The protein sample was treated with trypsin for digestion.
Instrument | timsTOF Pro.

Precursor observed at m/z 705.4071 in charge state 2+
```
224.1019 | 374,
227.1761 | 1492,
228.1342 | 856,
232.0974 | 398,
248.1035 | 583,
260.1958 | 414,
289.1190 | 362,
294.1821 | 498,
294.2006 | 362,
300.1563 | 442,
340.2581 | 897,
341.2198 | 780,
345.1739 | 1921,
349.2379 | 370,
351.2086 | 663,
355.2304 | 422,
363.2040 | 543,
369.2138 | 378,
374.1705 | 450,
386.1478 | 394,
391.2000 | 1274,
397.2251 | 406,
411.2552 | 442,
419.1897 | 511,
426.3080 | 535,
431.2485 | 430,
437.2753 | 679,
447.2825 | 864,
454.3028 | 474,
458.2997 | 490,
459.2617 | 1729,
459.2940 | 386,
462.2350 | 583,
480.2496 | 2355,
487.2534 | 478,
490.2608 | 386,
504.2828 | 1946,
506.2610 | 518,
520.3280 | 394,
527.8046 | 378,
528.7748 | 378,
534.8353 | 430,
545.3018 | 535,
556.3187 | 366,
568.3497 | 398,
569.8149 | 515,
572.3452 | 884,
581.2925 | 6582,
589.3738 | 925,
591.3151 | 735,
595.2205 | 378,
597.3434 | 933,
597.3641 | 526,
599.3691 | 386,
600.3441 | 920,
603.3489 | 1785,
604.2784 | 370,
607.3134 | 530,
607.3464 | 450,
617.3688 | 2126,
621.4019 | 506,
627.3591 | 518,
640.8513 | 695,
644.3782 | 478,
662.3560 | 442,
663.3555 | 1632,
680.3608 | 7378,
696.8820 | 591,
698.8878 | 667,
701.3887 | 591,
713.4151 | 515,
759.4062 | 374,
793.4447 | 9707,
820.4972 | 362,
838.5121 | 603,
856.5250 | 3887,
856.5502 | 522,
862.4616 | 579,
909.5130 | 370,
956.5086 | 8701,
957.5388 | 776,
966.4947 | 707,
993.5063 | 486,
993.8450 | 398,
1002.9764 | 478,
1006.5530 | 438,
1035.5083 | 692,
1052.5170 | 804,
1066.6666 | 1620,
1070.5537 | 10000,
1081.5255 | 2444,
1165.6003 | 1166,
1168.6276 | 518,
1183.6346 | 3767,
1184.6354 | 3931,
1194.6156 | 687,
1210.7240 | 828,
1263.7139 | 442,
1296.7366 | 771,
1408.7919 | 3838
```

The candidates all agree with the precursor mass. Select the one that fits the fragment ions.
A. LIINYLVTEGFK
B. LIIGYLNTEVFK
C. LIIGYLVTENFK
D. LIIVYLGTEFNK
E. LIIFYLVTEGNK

A: LIINYLVTEGFK.

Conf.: 99%
What each peak is: b2 227.1761 | internal IN 228.1342 | y2 294.1821 | b3 340.2581 | internal IIN 341.2198 | y3 351.2086 | internal INY 391.2000 | y7^2+ 397.2251 | a4 426.3080 | b4-17 437.2753 | b4 454.3028 | y4-18 462.2350 | y4 480.2496 | internal IINY 504.2828 | y5 581.2925 | a5 589.3738 | b5-17 600.3441 | b5 617.3688 | y6-18 662.3560 | y6 680.3608 | b6-17 713.4151 | y7 793.4447 | y8 956.5086 | y9 1070.5537 | y10 1183.6346 | y10 M+1 1184.6354 | b11 1263.7139 | y11 1296.7366